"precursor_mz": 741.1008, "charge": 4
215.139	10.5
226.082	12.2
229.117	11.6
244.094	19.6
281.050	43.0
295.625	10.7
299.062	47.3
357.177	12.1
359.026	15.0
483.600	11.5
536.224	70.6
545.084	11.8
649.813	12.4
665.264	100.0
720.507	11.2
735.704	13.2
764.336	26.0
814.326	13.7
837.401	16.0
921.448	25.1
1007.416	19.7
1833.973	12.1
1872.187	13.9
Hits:
1) SPGNALDISFFQEIHNALNEVENSC(cam)R | 0.60
Observed mass: 2960.374 Da
Peak identities: 665.264 y5; 536.224 y4; 764.336 y6; 921.448 b17^2+; 1007.416 y8; 244.094 NE internal; 837.401 b9-18; 226.082 NE-18 internal; 357.177 LNE internal; 229.117 LD internal

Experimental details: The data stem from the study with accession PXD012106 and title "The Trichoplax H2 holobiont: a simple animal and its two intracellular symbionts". Species sampled: Trichoplax sp. H2. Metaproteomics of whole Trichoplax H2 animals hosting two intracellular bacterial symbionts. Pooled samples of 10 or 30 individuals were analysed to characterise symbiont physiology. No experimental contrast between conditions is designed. Conditions of this sample: material: whole animals. Digested with trypsin. Peptides were fragmented with HCD and the spectra were recorded on Q Exactive.